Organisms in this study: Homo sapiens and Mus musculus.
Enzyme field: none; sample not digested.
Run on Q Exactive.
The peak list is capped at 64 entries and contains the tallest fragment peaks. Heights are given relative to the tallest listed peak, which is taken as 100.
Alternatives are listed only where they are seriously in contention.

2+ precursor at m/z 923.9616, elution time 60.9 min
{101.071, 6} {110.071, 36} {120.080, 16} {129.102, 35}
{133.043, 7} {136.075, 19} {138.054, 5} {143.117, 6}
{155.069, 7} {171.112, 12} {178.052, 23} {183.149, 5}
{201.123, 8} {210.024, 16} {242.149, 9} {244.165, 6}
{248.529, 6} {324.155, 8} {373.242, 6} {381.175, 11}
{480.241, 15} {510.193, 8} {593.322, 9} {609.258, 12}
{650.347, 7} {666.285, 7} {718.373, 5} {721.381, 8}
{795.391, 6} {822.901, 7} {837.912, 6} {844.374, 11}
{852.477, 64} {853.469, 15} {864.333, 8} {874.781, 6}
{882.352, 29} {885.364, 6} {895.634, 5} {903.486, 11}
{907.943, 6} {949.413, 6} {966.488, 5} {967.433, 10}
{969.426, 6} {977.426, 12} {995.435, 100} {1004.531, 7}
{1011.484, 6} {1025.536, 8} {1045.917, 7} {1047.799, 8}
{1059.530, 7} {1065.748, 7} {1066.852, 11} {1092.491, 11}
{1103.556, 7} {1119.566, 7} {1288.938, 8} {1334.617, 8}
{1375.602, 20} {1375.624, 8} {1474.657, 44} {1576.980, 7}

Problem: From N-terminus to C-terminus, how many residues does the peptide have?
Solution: 19 amino acid residues.

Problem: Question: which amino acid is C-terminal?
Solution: That is leucine or isoleucine (L/I).

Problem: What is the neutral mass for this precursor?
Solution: Using (m/z − 1.00728) × 2, the mass is 1845.909 Da.

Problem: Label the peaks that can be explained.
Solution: 110.071 is Imm-H, 143.117 is int. LG-CO, 171.112 is int. LG, 242.149 is y3-H2O, 324.155 is int. PPE, 373.242 is y4, 381.175 is int. PPEG, 480.241 is int. PPEGV, 510.193 is b5, 593.322 is int. PPEGVL, 609.258 is b6, 666.285 is b7, 852.477 is y9, 882.352 is b9, 977.426 is b10-H2O, 995.435 is b10, 1092.491 is b11, 1375.602 is b14, 1474.657 is b15

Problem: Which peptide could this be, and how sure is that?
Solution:
- AADHDVGSELPPEGVLGAL (prob. 99%)

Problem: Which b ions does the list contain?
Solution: b5, b6, b7, b9, b10, b11, b14 and b15.

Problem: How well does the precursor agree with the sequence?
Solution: The calculated value is m/z 923.9627, and the resulting error is -1.2 ppm.

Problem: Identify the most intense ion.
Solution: The ion at m/z 995.435 is b10, corresponding to the first 10 residues (AADHDVGSEL), charge 1+.